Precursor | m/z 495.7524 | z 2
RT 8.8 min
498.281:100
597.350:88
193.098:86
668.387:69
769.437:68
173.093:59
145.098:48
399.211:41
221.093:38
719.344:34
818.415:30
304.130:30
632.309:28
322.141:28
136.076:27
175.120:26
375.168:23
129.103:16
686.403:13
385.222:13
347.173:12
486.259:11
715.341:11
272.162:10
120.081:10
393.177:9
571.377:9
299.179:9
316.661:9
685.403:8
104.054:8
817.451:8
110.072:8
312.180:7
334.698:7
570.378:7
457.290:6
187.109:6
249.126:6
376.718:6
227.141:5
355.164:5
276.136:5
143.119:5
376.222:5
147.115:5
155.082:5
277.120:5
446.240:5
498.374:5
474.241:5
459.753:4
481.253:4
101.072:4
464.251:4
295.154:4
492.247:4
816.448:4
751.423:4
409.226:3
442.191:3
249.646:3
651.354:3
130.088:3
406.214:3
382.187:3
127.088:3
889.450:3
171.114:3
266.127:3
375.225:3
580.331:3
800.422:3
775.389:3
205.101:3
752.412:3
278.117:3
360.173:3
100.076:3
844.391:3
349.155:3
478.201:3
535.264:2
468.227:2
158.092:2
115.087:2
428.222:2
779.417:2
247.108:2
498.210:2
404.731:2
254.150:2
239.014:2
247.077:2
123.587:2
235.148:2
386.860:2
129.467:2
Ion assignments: y_1 at 147.115 | y_3 at 406.214 | y_4 at 535.264 | y_5 at 632.309 | y_5^2 at 316.661 | y_6 at 719.344 | y_6^2 at 360.173 | y_7 at 818.415 | y_8 at 889.450 | b_2 at 173.093 | b_3 at 272.162 | b_8 at 844.391 | y_1-H2O at 129.103 | y_1-NH3 at 130.088 | b_2-H2O at 155.082 | b_3-H2O at 254.150 | a_2 at 145.098 | internal PEQ at 355.164 | immonium Q at 101.072 | immonium M at 104.054
Candidates, best first:
#1 TAVSPEQMK (prob. 99%)
Molecular formula: C41H71N11O15S
Calculated monoisotopic mass: 989.4852 Da
Precursor error: +5.1 ppm
Bond coverage: 7 of 8
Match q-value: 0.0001
Protein: Septum site-determining protein MinD (DEACI_0055, A0A8S0VVG4)
Residues: 95-103
Order taken from the database: Q7-M8

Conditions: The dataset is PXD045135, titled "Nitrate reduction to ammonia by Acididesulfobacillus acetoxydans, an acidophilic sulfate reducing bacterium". Source organism: Acididesulfobacillus acetoxydans. Enzyme used for proteolysis: trypsin. Instrument: Orbitrap Exploris 480, HCD.